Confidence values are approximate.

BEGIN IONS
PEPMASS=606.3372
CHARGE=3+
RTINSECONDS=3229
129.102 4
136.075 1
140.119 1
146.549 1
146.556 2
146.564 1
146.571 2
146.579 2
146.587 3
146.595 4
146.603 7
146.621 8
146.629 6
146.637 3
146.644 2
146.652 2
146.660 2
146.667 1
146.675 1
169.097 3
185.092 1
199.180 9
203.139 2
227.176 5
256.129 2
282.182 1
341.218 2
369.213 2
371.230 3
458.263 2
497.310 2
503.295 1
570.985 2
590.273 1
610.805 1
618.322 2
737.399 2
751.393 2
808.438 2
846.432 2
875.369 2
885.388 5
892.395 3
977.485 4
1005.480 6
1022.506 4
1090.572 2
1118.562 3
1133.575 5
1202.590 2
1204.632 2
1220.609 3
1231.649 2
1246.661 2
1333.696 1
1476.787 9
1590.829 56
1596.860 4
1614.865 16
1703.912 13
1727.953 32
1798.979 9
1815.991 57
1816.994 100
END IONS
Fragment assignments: 203.139 y2 +LA, 371.230 y4 +PA, 458.263 y5 +S, 1476.787 y14, 1590.829 y15 +N, 1703.912 y16 +L, 227.176 b2 +IL, 341.218 b3 +N, 1118.562 b10, 1231.649 b11 +I, 1614.865 b15, 1727.953 b16 +L, 1596.860 b15-H2O, 199.180 a2, 1090.572 a10, 1816.994 p, 256.129 internal-SPA, 282.182 internal-PAL, 369.213 internal-SPAL, 136.075 immonium Y
Top candidate: ILNGTYRDANIKSPALA
Assignment confidence: 99%
Mods: none
Intensity explained: 60%
Bonds covered: 9 of 16
From protein: KH domain-containing RNA-binding protein QKI (QKI, Q96PU8)
Protein positions: 199-215
Species: Homo sapiens

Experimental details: Species: Homo sapiens. Sample details: run type: fraction series; strain: SK-N-MC expressing HLA-A*02:01; material: cells; health: Ewing sarcoma; treatment: untreated; extract: HLA class I peptides (bb7.2 immunoprecipitation); fraction: 9. Digestion: none; peptides measured without protease treatment. The peptides were measured on Orbitrap Fusion.